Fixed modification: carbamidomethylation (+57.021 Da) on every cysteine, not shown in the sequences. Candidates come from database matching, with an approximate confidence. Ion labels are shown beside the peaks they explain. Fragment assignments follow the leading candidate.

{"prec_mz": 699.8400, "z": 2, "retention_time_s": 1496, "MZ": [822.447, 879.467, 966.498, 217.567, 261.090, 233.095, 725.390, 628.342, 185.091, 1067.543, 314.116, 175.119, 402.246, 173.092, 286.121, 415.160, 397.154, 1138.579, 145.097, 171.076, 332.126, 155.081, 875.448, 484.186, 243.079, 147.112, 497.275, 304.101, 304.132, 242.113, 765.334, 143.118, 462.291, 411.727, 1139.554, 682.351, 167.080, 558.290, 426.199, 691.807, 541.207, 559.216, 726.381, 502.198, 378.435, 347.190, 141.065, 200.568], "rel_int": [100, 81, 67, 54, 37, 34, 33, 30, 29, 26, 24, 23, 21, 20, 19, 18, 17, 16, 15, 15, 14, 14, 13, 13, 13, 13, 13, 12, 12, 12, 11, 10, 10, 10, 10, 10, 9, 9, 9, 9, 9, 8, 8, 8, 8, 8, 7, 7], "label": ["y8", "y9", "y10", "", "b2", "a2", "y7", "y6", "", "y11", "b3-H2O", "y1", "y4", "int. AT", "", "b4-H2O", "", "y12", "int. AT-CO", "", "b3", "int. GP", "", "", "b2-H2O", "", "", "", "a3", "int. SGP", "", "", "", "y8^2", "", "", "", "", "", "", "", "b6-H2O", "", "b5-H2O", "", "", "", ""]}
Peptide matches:
1. EMATSGPPPEGGLR (99%)
Monoisotopic mass: 1397.6609 Da
Precursor error: +3.2 ppm
Matched intensity: 66%
Bonds covered: 9 of 13
Species: Bos taurus
Observed mass: 1397.665 Da
Residues the ladder does not order: E1-M2, P9-E10, G11-L13

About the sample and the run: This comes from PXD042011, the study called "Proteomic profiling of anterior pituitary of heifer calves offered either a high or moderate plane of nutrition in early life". The sample under study is from Bos taurus. Enzyme: trypsin. Data were collected with HCD fragmentation on Q Exactive HF.